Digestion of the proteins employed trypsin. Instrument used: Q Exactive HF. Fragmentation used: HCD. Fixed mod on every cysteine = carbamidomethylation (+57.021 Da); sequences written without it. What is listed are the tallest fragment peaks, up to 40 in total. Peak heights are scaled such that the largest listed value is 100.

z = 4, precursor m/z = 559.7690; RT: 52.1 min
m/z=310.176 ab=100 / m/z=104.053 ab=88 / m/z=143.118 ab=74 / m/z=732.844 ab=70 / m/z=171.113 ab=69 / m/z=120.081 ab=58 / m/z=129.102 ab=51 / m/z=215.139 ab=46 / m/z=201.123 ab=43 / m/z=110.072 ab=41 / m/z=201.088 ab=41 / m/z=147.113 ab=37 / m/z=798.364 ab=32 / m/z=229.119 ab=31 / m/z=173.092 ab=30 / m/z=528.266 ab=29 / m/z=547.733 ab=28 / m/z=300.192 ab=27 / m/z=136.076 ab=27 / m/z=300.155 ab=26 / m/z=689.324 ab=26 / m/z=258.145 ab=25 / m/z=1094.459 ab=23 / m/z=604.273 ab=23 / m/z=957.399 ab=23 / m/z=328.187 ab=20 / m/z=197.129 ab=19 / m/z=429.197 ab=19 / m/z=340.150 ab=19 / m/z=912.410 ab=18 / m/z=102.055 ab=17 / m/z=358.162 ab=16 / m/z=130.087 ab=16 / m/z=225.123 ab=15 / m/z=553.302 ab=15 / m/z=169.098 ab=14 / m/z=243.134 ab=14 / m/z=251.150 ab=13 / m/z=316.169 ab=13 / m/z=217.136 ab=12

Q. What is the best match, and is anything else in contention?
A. VAELDLMSGILHCEDKDYK
How sure: 99%
Next best: none in contention

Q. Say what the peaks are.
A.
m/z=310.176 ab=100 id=y2 / m/z=104.053 ab=88 id=imm. M / m/z=143.118 ab=74 id=a2 / m/z=732.844 ab=70 id=y12(2+) / m/z=171.113 ab=69 id=b2 / m/z=120.081 ab=58 id=n/a / m/z=129.102 ab=51 id=y1-H2O / m/z=215.139 ab=46 id=internal-EL-CO / m/z=201.123 ab=43 id=internal-LD-CO / m/z=110.072 ab=41 id=imm. H / m/z=201.088 ab=41 id=internal-AE / m/z=147.113 ab=37 id=y1 / m/z=798.364 ab=32 id=y13(2+) / m/z=229.119 ab=31 id=internal-LD / m/z=173.092 ab=30 id=internal-AE-CO / m/z=528.266 ab=29 id=b5 / m/z=547.733 ab=28 id=y8(2+) / m/z=300.192 ab=27 id=n/a / m/z=136.076 ab=27 id=imm. Y / m/z=300.155 ab=26 id=b3 / m/z=689.324 ab=26 id=y11(2+) / m/z=258.145 ab=25 id=internal-SGI / m/z=1094.459 ab=23 id=y8 / m/z=604.273 ab=23 id=y9(2+) / m/z=957.399 ab=23 id=y7 / m/z=328.187 ab=20 id=n/a / m/z=197.129 ab=19 id=n/a / m/z=429.197 ab=19 id=internal-AELD / m/z=340.150 ab=19 id=internal-ELD-H2O / m/z=912.410 ab=18 id=n/a / m/z=102.055 ab=17 id=imm. E / m/z=358.162 ab=16 id=internal-ELD / m/z=130.087 ab=16 id=y1-NH3 / m/z=225.123 ab=15 id=internal-EL-H2O / m/z=553.302 ab=15 id=y4 / m/z=169.098 ab=14 id=n/a / m/z=243.134 ab=14 id=internal-EL / m/z=251.150 ab=13 id=internal-LH / m/z=316.169 ab=13 id=n/a / m/z=217.136 ab=12 id=n/a

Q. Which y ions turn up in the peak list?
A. y1, y2, y4, y7, y8, y9, y11, y12 and y13.